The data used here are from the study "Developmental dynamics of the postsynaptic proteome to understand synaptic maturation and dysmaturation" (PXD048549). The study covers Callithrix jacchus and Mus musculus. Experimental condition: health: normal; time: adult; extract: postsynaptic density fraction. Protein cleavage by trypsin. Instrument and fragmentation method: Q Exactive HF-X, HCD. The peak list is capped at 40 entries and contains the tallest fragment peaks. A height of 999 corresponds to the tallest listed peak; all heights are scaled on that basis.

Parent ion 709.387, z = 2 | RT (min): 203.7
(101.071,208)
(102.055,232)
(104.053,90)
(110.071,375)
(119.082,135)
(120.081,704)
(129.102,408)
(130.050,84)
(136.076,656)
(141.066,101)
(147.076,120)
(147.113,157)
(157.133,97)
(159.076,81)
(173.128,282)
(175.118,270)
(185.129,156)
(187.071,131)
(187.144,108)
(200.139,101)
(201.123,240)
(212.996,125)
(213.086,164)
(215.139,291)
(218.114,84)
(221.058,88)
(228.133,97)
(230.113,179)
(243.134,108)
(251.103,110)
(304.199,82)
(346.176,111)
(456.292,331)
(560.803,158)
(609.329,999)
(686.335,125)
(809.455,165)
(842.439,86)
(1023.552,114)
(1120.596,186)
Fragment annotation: y1 +R 175.118 | y7 809.455 | y9 +DV 1023.552 | y10 +P 1120.596 | y10^2 560.803 | b2 +TV 201.123 | b6 609.329 | a2 173.128 | imm(F) 120.081
ID: TVPPDVTSLSFVR
Confidence: high
Mods: none
Theoretical neutral mass: 1416.7613 Da
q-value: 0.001
Observed mass: 1416.759 Da